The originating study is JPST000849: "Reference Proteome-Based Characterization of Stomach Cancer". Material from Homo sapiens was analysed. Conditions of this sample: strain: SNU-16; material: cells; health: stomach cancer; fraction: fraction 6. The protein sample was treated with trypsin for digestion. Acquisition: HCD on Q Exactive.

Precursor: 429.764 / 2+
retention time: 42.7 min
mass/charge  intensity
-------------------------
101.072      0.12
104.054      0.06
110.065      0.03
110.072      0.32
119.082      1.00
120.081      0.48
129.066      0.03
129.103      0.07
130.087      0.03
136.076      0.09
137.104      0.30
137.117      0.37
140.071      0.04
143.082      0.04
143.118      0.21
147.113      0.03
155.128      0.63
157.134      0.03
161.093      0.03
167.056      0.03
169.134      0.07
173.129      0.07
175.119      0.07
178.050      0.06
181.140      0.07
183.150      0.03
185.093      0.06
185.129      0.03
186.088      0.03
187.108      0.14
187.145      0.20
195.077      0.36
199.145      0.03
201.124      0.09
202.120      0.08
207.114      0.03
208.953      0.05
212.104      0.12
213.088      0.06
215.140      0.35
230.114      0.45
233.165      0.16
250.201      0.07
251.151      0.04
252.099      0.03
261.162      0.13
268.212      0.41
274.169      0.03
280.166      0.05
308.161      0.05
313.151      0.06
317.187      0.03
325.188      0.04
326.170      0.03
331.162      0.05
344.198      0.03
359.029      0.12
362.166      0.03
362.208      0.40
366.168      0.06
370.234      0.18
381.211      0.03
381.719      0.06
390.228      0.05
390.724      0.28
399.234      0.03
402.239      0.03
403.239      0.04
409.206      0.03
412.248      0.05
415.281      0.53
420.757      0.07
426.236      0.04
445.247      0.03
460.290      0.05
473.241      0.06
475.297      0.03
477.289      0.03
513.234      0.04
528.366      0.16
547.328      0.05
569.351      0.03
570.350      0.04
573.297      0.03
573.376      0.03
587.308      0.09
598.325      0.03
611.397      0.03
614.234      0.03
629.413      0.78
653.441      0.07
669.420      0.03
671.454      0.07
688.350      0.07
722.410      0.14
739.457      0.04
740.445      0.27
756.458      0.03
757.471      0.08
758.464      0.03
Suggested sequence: TQTIFLK(+8.01)
P(correct): 99%
PTMs: a heavy SILAC label on K7
Backbone bonds with an ion: 6 of 6
Taxon: Homo sapiens
Precursor neutral mass: 857.513 Da
Peak annotations: 101.07 immonium Q, 120.08 immonium F, 137.12 y1-18, 155.13 y1, 202.12 a2, 212.10 b2-18, 213.09 b2-17, 230.11 b2, 250.20 y2-18, 268.21 y2, 313.15 b3-18, 331.16 b3, 344.20 int. TIF-18, 362.21 int. TIF, 370.23 y6-18^2, 415.28 y3, 420.76 p-18^2, 426.24 b4-18, 528.37 y4, 611.40 y5-18, 629.41 y5, 739.46 y6-18, 740.45 y6-17, 757.47 y6